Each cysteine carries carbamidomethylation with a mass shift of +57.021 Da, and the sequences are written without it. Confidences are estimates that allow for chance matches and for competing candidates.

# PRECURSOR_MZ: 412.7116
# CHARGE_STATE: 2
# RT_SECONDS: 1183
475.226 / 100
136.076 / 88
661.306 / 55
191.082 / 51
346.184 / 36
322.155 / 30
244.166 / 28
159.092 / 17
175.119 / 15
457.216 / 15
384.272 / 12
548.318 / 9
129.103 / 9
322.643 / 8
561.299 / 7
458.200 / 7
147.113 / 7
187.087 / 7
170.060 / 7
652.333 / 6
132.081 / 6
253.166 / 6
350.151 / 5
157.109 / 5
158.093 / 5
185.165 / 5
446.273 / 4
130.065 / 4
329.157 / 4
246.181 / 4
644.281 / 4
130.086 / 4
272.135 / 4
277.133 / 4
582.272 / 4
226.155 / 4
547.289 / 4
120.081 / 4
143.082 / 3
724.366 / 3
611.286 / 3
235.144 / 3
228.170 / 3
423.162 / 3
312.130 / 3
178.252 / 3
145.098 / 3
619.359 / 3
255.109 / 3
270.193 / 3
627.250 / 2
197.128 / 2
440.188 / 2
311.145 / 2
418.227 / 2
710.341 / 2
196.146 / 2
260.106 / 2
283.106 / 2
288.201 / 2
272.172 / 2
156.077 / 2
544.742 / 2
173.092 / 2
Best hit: ATSFGDVK, probability 90%
Formula: C36H57N9O13
Mass error: +1.3 ppm
Backbone bonds with an ion: 4 of 7
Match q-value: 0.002
Stretches of unproven order: A1-T2, S3-F4, G5-D6
Interpreted peaks: 120.08 = F immonium, 129.10 = y1-18, 130.09 = y1-17, 145.10 = a2, 147.11 = y1, 173.09 = b2, 228.17 = y2-18, 246.18 = y2, 418.23 = y4, 547.29 = y5-18, 652.33 = y6

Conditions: The sample analysed here came from Moorella thermoacetica ATCC 39073. Sample conditions: strain: ATCC 39073. Proteins were subjected to digestion with trypsin. These are HCD spectra acquired on Orbitrap Fusion Lumos.